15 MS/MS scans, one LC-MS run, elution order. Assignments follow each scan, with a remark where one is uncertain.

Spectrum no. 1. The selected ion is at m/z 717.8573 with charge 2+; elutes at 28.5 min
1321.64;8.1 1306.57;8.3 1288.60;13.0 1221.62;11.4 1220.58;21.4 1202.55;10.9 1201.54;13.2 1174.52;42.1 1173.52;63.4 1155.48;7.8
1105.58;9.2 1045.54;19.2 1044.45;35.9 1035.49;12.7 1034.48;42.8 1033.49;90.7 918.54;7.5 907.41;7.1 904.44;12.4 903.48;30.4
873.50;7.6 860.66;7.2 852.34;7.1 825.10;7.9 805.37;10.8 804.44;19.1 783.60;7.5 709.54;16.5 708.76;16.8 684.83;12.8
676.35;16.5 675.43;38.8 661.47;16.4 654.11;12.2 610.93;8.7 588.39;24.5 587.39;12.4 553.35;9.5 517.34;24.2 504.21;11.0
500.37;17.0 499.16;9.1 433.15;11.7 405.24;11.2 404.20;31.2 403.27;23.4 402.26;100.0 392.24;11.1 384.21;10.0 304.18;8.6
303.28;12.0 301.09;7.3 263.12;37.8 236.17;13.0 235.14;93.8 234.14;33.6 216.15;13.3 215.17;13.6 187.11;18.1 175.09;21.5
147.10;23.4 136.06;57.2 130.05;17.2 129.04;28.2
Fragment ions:
mz,ion
129.04,y1-18
147.10,y1
187.11,a2
215.17,b2
234.14,y2
384.21,y4-18
402.26,y4
403.27,y4 isotope
433.15,b4
499.16,y5-18
504.21,a5
517.34,y5
553.35,y10^2
610.93,y11^2
661.47,y12^2
708.76,p-18^2
804.44,y7
805.37,y7 isotope
903.48,y8
904.44,y8 isotope
918.54,b8
1033.49,b9
1034.48,b9 isotope
1105.58,y10
1201.54,b11
1220.58,y11
1221.62,y11 isotope
1288.60,b12
1321.64,y12
Proposed sequence: LTDCVVMRDPASK [90%]
Source protein: Heterogeneous nuclear ribonucleoproteins A2/B1 (HNRNPA2B1, P22626)
Protein positions: 47-59
Organism: Homo sapiens

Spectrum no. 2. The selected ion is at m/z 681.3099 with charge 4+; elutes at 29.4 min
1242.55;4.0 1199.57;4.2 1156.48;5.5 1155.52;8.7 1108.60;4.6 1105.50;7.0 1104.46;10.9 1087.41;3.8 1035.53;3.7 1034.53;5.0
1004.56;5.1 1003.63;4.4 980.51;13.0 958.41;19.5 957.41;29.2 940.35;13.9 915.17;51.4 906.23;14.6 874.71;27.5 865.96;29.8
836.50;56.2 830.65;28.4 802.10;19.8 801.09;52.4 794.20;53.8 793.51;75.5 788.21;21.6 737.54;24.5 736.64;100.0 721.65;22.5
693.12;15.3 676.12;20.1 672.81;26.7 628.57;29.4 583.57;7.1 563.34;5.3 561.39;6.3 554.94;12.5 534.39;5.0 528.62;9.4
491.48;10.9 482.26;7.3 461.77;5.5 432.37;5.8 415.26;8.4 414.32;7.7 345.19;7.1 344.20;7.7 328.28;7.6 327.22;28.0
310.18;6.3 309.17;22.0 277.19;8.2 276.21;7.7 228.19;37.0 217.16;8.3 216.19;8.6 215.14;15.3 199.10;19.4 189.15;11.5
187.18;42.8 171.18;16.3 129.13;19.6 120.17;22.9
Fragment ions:
mz,ion
129.13,y1-18
276.21,y2
534.39,y11^2
736.64,y14^2
794.20,y8
801.09,y15^2
1034.53,y20-18^2
1087.41,b20^2
1104.46,b10-18
Proposed sequence: EKLCYVALDSEQEM[+15.9949]AMAASSSSVEK [40%]; EKLCYVALDSEQEMAM[+15.9949]AASSSSVEK [30%]; anything else [30%]
The peaks do not settle the modification site.

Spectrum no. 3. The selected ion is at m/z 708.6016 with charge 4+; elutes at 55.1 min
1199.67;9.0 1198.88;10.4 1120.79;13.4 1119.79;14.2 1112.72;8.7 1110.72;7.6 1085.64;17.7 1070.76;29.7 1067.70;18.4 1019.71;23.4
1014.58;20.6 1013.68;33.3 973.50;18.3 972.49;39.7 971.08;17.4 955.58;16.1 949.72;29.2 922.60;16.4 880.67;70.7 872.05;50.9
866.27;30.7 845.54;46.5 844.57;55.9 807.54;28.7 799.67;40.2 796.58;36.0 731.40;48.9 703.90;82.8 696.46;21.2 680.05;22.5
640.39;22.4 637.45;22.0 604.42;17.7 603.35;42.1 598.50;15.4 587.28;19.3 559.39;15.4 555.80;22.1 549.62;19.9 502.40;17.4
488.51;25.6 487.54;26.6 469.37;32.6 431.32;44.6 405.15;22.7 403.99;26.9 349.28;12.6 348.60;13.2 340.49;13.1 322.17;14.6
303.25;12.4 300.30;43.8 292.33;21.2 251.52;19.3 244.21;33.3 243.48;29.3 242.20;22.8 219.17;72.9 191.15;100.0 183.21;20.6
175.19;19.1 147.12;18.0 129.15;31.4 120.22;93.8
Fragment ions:
mz,ion
120.22,imm F
129.15,y1-18
147.12,y1
191.15,a2
219.17,b2
303.25,y2
322.17,b3
431.32,y3
603.35,y5
604.42,y5 isotope
731.40,y6
799.67,y21^3
844.57,y7
880.67,y15^2
972.49,y8
973.50,y8 isotope
1013.68,y17^2
1067.70,y9-18
1085.64,y9
1110.72,y19-18^2
1119.79,y19^2
1198.88,y21^2
Proposed sequence: FACNGTVIEHPEYGEVIQLQGDQRK [90%]

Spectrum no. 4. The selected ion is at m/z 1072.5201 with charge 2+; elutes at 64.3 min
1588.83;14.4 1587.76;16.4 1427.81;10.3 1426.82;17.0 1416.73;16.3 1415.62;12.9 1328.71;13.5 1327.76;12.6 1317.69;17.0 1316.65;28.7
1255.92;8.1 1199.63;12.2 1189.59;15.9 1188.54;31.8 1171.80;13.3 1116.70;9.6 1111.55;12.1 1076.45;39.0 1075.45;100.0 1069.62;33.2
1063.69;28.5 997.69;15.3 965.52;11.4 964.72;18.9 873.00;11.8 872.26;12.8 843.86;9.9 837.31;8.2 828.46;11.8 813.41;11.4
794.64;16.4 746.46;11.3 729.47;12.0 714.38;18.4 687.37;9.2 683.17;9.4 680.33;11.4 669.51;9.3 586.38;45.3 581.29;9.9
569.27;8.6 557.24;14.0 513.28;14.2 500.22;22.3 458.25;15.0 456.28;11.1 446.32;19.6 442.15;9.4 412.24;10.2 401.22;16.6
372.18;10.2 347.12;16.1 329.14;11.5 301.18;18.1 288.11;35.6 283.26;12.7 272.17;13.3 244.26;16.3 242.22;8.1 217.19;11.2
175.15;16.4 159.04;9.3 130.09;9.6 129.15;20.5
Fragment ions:
mz,ion
129.15,y1-18
217.19,b2
244.26,y2
283.26,y3-18
288.11,b3
301.18,y3
401.22,b4
412.24,y4-17
458.25,b5
500.22,y5
557.24,b6
729.47,b8
746.46,y7
794.64,y15^2
828.46,b9
843.86,y16^2
964.72,y19^2
1063.69,p-18^2
1069.62,b11
1075.45,y10
1076.45,y10 isotope
1188.54,y11
1189.59,y11 isotope
1316.65,y12
1317.69,y12 isotope
1415.62,y13
1587.76,y15
1588.83,y15 isotope
Proposed sequence: SEALGVGDVKLPCEMDAQGPK [90%]
Source protein: Testin (TES, Q9UGI8)
Protein positions: 184-204
Organism: Homo sapiens

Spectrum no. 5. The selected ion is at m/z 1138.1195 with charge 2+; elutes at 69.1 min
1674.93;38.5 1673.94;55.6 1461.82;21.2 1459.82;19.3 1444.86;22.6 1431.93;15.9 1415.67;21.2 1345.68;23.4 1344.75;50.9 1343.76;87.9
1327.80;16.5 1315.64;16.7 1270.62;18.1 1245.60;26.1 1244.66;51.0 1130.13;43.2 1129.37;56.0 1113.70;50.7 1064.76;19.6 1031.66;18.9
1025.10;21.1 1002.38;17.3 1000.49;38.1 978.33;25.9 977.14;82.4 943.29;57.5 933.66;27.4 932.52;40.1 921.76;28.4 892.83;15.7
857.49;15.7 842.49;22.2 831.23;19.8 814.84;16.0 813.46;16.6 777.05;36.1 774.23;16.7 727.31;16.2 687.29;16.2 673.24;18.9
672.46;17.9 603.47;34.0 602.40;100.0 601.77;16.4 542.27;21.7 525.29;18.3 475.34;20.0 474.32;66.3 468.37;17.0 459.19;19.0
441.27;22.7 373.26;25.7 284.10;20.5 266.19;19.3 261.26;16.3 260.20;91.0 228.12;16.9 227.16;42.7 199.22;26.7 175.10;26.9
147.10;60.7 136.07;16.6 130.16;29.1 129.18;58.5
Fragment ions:
mz,ion
129.18,y1-18
147.10,y1
199.22,a2
227.16,b2
260.20,y2
373.26,y3
474.32,y4
475.34,y4 isotope
602.40,y6
603.47,y6 isotope
672.46,b13^2
727.31,b7
813.46,y8-18
842.49,b8
932.52,y9
933.66,y9 isotope
1000.49,b10
1025.10,y20^2
1031.66,y10
1113.70,b11
1129.37,p-18^2
1244.66,b12
1245.60,b12 isotope
1343.76,b13
1344.75,b13 isotope
1415.67,y14-18
1444.86,b14
1673.94,b16
1674.93,b16 isotope
Proposed sequence: ILLSSGRDASLMVTNDGATILK [99%]
Modified residues: none
Theoretical neutral mass: 2274.2253 Da
Source protein: T-complex protein 1 subunit beta (CCT2, P78371)
Protein positions: 51-72
Organism: Homo sapiens

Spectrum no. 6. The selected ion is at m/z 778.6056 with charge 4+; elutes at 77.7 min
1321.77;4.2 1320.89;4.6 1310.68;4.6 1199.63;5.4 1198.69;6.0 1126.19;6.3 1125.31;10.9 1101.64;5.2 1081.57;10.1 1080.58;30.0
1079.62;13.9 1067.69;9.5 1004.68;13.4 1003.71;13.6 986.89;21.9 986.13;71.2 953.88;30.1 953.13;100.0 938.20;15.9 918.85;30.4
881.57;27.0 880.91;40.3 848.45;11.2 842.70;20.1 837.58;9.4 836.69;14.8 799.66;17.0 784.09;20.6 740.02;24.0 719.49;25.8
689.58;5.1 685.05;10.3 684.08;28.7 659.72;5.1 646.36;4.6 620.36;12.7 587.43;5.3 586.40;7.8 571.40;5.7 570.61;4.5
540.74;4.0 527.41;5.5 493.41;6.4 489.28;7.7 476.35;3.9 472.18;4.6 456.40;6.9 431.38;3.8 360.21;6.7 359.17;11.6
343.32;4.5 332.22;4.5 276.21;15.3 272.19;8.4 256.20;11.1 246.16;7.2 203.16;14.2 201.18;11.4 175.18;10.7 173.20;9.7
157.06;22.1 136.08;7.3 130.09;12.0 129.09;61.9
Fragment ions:
mz,ion
129.09,a2
157.06,b2
175.18,y1
256.20,b3
343.32,y3-17
359.17,b4
489.28,y4
493.41,y8^2
620.36,y5
719.49,y6
799.66,y20^3
842.70,y21^3
848.45,y7
880.91,y22^3
918.85,y23^3
938.20,y16^2
953.13,y24^3
986.13,y25^3
1003.71,y17^2
1067.69,y18^2
1080.58,y9-18
1081.57,y9-18 isotope
1125.31,y19^2
1198.69,y20^2
1320.89,y22^2
Proposed sequence: GVVCIDEFDKMSDMDRTAIHEVMEQGR [90%]
Source protein: DNA replication licensing factor MCM3 (MCM3, P25205)
Protein positions: 404-430
Organism: Homo sapiens

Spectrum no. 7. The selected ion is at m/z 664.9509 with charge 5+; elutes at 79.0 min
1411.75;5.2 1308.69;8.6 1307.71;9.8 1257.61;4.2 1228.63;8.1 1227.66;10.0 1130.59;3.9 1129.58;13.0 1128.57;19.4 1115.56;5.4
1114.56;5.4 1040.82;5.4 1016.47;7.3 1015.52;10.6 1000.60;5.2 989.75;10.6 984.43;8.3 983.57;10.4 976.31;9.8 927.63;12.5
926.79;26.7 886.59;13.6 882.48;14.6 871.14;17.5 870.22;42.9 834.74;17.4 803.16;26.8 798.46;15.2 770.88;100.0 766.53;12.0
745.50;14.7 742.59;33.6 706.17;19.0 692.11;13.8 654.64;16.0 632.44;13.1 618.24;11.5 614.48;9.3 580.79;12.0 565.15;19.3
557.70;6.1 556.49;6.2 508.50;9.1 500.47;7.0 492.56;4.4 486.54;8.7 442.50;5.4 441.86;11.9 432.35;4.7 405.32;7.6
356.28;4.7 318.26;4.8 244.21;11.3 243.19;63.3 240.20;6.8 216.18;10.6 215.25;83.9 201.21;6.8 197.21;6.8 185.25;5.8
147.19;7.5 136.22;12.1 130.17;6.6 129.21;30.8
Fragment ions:
mz,ion
129.21,y1-18
147.19,y1
215.25,a2
243.19,b2
318.26,y3
356.28,b3
405.32,y4
441.86,y8^2
492.56,y9^2
500.47,y5-18
565.15,b11^2
618.24,y17^3
632.44,y6
654.64,y12^2
706.17,y13^2
742.59,b21^3
745.50,y7
834.74,y15^2
870.22,y16^2
882.48,y8
926.79,y17^2
976.31,y18^2
983.57,y9
984.43,y9 isotope
1040.82,y19^2
1128.57,b11
1129.58,b11 isotope
1307.71,y12
1308.69,y12 isotope
Proposed sequence: LELSDNRVSGGLEVLAEKCPNLTHLNLSGNK [90%]
Source protein: Acidic leucine-rich nuclear phosphoprotein 32 family member A (ANP32A, P39687)
Protein positions: 69-99
Organism: Homo sapiens

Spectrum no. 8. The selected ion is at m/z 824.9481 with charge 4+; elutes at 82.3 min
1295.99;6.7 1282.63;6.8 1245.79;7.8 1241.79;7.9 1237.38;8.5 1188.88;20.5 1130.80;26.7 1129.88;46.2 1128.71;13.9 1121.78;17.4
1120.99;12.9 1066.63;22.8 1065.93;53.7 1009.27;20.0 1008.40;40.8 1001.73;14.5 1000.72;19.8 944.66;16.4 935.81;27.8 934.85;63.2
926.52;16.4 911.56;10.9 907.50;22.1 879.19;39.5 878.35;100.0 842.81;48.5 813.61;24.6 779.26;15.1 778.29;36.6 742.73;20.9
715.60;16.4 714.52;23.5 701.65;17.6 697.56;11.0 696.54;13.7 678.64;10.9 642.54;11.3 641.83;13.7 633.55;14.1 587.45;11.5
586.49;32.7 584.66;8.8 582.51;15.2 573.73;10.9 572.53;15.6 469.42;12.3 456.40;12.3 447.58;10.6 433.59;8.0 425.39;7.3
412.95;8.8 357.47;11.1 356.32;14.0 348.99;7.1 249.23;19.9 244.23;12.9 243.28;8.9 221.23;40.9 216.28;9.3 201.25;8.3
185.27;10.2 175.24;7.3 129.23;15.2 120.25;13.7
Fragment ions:
mz,ion
348.99,b6^2
356.32,b3
412.95,b7^2
456.40,b8^2
469.42,b4
582.51,b5
584.66,b10^2
641.83,b11^2
696.54,b6
742.73,y12^2
778.29,y13^2
842.81,y14^2
878.35,y15^2
907.50,b16^2
911.56,b8
934.85,y16^2
1000.72,y8
1001.73,y8 isotope
1008.40,y17^2
1065.93,y18^2
1128.71,y9
1129.88,y19^2
1237.38,y21^2
1241.79,y10
1282.63,b11
Proposed sequence: FAHLLNQSQQDFLAEAELLKLQEEVVRK [99%]
Modified residues: none
Theoretical neutral mass: 3295.7565 Da
Source protein: Ras GTPase-activating-like protein IQGAP3 (IQGAP3, Q86VI3)
Protein positions: 857-884
Organism: Homo sapiens

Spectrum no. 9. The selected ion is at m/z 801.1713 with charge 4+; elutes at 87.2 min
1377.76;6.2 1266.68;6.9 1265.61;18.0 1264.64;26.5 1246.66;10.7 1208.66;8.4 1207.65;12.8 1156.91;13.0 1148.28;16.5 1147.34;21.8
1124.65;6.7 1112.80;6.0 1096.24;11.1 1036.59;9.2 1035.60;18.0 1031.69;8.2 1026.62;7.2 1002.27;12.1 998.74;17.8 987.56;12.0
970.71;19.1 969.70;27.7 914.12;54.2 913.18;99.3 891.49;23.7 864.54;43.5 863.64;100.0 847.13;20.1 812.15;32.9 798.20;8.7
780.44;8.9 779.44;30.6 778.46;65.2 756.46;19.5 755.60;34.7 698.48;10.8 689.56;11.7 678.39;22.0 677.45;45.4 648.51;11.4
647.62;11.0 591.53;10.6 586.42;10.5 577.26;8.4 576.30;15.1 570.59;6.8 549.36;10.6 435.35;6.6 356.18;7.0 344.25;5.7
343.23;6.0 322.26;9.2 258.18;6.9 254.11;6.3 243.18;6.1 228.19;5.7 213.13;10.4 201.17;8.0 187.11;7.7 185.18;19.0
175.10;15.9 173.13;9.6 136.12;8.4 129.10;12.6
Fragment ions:
mz,ion
129.10,a1
136.12,imm Y
175.10,y1
228.19,b2
322.26,y2
435.35,y3
549.36,y4
591.53,b11^2
677.45,y6
678.39,y6 isotope
689.56,y14^2 or b13-18^2
698.48,b13^2
755.60,b14^2
778.46,y7
779.44,y7 isotope
812.15,b15^2
847.13,y17^2
863.64,b16^2
891.49,y8
913.18,b17^2
969.70,b18^2
987.56,b9
1002.27,y20-18^2
1026.62,b20^2
1035.60,y10
1036.59,y10 isotope
1112.80,b22^2
1124.65,b10
1147.34,b23-18^2
1207.65,y12
1208.66,y12 isotope
1246.66,y13-18
1264.64,y13
1265.61,y13 isotope
Proposed sequence: RAAAYNLVQHGITNLCVIGGDGSLTGANIFR [90%]
Source protein: ATP-dependent 6-phosphofructokinase, liver type (PFKL, P17858)
Protein positions: 99-129
Organism: Homo sapiens

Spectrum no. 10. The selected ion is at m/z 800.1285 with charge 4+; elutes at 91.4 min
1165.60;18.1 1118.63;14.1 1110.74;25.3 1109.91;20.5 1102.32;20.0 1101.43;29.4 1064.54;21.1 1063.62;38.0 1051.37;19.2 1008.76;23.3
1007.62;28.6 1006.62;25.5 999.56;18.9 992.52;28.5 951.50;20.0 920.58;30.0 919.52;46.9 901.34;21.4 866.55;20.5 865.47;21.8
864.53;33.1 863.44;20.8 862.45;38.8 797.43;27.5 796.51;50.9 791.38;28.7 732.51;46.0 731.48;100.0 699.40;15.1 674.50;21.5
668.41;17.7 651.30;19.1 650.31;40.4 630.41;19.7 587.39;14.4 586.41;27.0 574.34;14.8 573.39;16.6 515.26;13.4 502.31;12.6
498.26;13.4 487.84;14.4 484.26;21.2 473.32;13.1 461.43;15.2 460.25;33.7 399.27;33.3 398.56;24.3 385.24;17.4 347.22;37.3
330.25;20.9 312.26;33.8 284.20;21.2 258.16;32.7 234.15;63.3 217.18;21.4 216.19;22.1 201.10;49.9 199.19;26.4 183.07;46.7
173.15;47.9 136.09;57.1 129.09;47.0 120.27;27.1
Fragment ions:
mz,ion
129.09,y1-18
173.15,a2
183.07,b2-18
201.10,b2
234.15,y2
330.25,y3-17 or b3
347.22,y3
460.25,y4
573.39,y5
668.41,y15^2
674.50,y6
731.48,y7
732.51,y7 isotope
862.45,y8
863.44,y8 isotope
919.52,y9
920.58,y9 isotope
1006.62,y10
1063.62,y11
1064.54,y11 isotope
Proposed sequence: EAESCDCLQGFQLTHSLGGGTGSGMGTLLISK [45%]; EAESCDCLQGFQLTHSLGGGTGSGMGTLLLSK [45%]
I/L variants: identical fragment masses.

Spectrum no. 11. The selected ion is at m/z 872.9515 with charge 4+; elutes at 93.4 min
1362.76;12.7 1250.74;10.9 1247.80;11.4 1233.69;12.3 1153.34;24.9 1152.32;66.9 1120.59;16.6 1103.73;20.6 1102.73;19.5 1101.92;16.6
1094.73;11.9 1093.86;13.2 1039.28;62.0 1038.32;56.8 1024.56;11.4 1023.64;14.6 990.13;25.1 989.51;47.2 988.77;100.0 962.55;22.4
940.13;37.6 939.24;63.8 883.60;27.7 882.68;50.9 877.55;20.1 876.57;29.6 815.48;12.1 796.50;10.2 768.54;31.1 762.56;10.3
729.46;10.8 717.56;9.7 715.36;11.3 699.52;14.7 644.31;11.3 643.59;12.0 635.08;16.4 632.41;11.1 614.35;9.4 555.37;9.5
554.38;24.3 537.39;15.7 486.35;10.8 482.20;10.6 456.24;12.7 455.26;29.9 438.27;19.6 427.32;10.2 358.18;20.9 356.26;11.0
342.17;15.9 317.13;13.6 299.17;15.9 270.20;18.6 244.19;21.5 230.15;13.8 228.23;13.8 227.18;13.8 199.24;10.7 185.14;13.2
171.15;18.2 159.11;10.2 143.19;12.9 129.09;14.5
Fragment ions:
mz,ion
129.09,y1-18
143.19,a2
171.15,b2
227.18,y2-17
228.23,b3
244.19,y2
342.17,b4
427.32,a5
438.27,b5-17
455.26,b5
482.20,y4
537.39,b6-17
554.38,b6
555.37,b6 isotope
796.50,b9-17
876.57,y8
877.55,y8 isotope
882.68,y16^2
939.24,y17^2
988.77,y18^2
1023.64,y9
1024.56,y9 isotope
1038.32,y19^2
1152.32,y21^2
1233.69,b24^2
1247.80,y11
Proposed sequence: AVGNIVTGTDEQTQVVLNCDALSHFPALLTHPK [90%]
Source protein: Importin subunit alpha-3 (KPNA4, O00629)
Protein positions: 307-339
Organism: Homo sapiens

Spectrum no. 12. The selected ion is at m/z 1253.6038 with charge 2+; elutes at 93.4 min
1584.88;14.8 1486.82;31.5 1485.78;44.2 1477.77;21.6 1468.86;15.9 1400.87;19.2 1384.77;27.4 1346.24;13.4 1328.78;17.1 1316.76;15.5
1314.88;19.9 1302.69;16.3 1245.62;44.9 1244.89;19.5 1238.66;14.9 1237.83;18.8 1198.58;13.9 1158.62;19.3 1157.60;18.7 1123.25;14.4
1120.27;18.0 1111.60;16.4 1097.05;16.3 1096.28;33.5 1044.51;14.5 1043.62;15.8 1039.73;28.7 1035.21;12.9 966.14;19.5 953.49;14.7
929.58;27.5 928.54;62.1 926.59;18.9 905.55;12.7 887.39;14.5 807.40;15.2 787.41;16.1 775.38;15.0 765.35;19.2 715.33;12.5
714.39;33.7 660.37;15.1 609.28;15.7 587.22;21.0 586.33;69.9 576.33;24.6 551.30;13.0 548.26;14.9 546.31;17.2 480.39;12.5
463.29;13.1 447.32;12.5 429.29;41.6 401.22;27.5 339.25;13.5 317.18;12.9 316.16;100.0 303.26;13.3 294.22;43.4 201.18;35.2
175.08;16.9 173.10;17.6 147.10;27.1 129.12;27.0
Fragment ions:
mz,ion
129.12,y1-18
147.10,y1
173.10,a2
201.18,b2
294.22,y2
316.16,b3
401.22,a4
429.29,b4
463.29,y4-17
480.39,y4
548.26,a5
576.33,b5
609.28,y5
765.35,a7 or y6
775.38,b7-18
905.55,b8-17
928.54,y7
929.58,y7 isotope
966.14,y16^2
1039.73,y17^2
1043.62,y8
1096.28,y18^2
1157.60,y9
1244.89,p-18^2
1384.77,y11
1485.78,y12
1486.82,y12 isotope
1584.88,y13
Proposed sequence: SLDLFNCEVTNLNDYRESVFK [90%]
Source protein: Acidic leucine-rich nuclear phosphoprotein 32 family member B (ANP32B, Q92688)
Protein positions: 117-137
Organism: Homo sapiens

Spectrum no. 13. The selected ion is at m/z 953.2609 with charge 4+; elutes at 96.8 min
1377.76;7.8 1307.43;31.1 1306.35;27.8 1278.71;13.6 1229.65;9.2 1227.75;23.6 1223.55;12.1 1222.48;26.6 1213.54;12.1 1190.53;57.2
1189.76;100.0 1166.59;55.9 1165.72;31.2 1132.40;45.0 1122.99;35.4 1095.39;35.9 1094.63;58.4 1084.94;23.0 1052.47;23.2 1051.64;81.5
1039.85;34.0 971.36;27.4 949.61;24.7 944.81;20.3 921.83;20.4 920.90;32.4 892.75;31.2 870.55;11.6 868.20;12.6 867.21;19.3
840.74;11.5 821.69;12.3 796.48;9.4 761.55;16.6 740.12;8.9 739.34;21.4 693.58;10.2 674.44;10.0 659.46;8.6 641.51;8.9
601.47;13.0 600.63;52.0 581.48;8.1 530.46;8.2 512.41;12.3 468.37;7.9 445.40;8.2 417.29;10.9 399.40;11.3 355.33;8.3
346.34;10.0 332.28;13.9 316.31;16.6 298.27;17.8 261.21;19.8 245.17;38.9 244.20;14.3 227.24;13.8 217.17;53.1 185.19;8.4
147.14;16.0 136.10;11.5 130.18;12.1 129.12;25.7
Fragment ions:
mz,ion
129.12,y1-18
147.14,y1
217.17,a2
227.24,b2-18
244.20,y2-17
245.17,b2
261.21,y2
298.27,b3-18
316.31,b3
332.28,y3
417.29,b4
445.40,y4
512.41,b5-18
530.46,b5
600.63,y10^2
659.46,b6
693.58,y18^3
739.34,y19^3 or b7-17
761.55,b20^3
821.69,y14^2
867.21,b15^2
971.36,y17^2
1039.85,y18^2
1051.64,y27^3
1084.94,b19^2 or b28^3
1094.63,y28^3
1122.99,b29^3
1132.40,y29^3 or b20-18^2
1165.72,y30^3
1306.35,b23^2
Proposed sequence: MLATLEPEQRAEIIHHLADLLTDQRDEILLANK [90%]
Modified residues: none
Theoretical neutral mass: 3809.0146 Da
Source protein: Delta-1-pyrroline-5-carboxylate synthase (ALDH18A1, P54886)
Protein positions: 376-408
Organism: Homo sapiens

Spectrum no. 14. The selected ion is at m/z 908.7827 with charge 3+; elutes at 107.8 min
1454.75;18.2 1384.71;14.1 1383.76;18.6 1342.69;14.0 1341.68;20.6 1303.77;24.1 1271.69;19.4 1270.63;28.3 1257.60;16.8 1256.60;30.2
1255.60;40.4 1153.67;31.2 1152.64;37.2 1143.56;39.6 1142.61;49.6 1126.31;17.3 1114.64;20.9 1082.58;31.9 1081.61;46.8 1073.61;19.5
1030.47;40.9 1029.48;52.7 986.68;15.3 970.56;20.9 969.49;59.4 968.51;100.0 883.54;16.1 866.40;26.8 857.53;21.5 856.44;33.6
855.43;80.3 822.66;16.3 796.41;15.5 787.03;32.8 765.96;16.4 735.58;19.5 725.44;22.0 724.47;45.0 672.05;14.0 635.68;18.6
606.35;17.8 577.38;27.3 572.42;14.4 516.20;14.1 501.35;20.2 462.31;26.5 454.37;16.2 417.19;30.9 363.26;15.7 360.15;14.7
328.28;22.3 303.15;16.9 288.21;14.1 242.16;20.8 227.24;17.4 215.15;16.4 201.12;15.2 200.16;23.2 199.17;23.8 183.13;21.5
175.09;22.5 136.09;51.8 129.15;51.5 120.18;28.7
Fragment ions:
mz,ion
120.18,imm F
136.09,imm Y
175.09,y1
363.26,y3
462.31,y4
577.38,y5
724.47,y6
725.44,y6 isotope
735.58,b13^2
787.03,b14^2
822.66,b15^2
855.43,y7
856.44,y7 isotope
866.40,b8
968.51,y8
969.49,y8 isotope
1029.48,b9
1030.47,b9 isotope
1081.61,y9
1082.58,y9 isotope
1114.64,a10
1142.61,b10
1143.56,b10 isotope
1152.64,y10
1153.67,y10 isotope
1255.60,y11
1256.60,y11 isotope
1270.63,b11
1271.69,b11 isotope
1341.68,b12
1342.69,b12 isotope
1383.76,y12
1384.71,y12 isotope
1454.75,y13
Proposed sequence: FGGLRDGYYIQAQCAIIMFDVTSR [90%]
Source protein: GTP-binding nuclear protein Ran (RAN, P62826)
Protein positions: 72-95
Organism: Homo sapiens

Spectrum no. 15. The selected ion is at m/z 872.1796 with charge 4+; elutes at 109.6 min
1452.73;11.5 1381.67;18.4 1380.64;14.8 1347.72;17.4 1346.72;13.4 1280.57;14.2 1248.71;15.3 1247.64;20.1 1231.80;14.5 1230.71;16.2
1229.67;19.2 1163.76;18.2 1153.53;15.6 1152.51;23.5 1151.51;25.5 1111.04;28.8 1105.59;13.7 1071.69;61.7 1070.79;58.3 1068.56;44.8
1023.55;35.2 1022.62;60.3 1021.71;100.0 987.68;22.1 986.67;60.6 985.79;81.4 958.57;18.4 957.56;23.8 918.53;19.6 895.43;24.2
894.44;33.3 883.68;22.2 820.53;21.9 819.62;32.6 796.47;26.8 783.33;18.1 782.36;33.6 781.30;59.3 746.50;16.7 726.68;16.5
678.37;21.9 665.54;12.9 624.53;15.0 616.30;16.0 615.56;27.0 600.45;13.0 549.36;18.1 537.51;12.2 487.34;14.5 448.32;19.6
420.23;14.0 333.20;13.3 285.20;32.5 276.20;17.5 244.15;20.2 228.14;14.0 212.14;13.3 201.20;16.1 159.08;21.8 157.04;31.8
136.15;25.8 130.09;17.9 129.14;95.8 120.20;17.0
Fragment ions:
mz,ion
120.20,imm F
129.14,a2
136.15,imm Y
157.04,b2
159.08,imm W
285.20,b3
420.23,y3
448.32,b4
549.36,y4
624.53,b11^2
678.37,y5
781.30,y6
782.36,y6 isotope
819.62,y14^2
883.68,y15^2
894.44,y7
895.43,y7 isotope
985.79,y17^2
1070.79,y19^2
1151.51,y10
1152.51,y10 isotope
1163.76,y21^2
1229.67,b11-18
1230.71,b11-18 isotope
1247.64,b11
1248.71,b11 isotope
1346.72,b12
1380.64,y12
Proposed sequence: GVQYLNEIKDSVVAGFQWATKEGALCEENMR [90%]
Source protein: Elongation factor 2 (EEF2, P13639)
Protein positions: 668-698
Organism: Homo sapiens

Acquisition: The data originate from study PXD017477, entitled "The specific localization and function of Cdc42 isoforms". organism=Homo sapiens. GFP-Trap pull-down from transfected HEK cell lysates, on-bead trypsin/LysC digestion, C18 StageTip desalting; nanoLC C18 50 cm, 100 min gradient, Orbitrap Fusion with HCD and ion-trap MS/MS; Sequest HT/Proteome Discoverer search results (.msf). Sample details: strain: HEK; material: cell lysate; extract: GFP-Trap immunoprecipitation, on-bead trypsin/LysC digest; time: 2 days after transfection. The protein sample was treated with trypsin for digestion. These are HCD spectra acquired on Orbitrap Fusion. Fragment m/z values are accurate only to about 0.5.